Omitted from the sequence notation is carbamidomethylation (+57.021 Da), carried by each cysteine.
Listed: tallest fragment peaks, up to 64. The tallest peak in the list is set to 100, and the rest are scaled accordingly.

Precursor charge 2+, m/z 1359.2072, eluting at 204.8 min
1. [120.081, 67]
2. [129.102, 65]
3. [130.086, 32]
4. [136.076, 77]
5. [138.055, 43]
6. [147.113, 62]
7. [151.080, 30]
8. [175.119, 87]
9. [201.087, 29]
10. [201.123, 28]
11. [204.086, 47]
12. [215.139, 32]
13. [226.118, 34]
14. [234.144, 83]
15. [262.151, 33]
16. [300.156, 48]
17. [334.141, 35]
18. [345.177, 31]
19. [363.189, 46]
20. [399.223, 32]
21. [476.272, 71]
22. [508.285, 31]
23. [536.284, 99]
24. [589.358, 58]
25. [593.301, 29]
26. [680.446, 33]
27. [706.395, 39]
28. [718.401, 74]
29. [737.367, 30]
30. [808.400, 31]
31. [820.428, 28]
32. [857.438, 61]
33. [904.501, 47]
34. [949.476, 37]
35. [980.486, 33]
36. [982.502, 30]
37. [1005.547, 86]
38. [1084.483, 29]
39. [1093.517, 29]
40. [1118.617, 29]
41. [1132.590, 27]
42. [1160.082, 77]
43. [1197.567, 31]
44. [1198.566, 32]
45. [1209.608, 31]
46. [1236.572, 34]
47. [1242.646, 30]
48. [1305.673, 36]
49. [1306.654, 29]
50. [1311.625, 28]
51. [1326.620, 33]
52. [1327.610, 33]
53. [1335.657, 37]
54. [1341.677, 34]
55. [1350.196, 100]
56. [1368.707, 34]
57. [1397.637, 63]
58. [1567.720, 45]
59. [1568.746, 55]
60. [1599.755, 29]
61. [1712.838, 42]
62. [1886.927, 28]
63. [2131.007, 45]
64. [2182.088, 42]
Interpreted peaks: y1 +K 147.113; y2 +S 234.144; y3 +E 363.189; y4 +L 476.272; y5 +L 589.358; y6 +E 718.401; y8 +SV 904.501; y9 +T 1005.547; y10 +I 1118.617; y20 2182.088; y21(2+) +H 1160.082; y22(2+) +V 1209.608; b2 +EA 201.087; b3 +V 300.156; b4 +V 399.223; b5 +H 536.284; b6 +G 593.301; b7 +L 706.395; b8 +N 820.428; b9 +E 949.476; b12 +SEA 1236.572; b15 +SYL 1599.755; b16 +I 1712.838; b23(2+) 1242.646; y1-H2O 129.102; y1-NH3 130.086; y3-H2O 345.177; a5 508.285; prec-H2O(2+) 1350.196; int IT 215.139; immonium Y 136.076
Match: EAVVHGLNESEASYLITSVELLESK
Match probability: 0.98
Elemental formula: C119H193N29O43 | Precursor mass error: +7.0 ppm | Bonds covered: 18 of 24 | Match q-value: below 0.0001 | Source protein: Long-chain-fatty-acid--CoA ligase 4 (ACSL4, O60488) | Residues: 187-211 | Protein's organism: Homo sapiens

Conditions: Taxon: Homo sapiens. Conditions of this sample: strain: SUM159; material: cancer cells; resistance: MZ1-resistant; extract: total proteome. Digestion protease: trypsin. The method of fragmentation was HCD.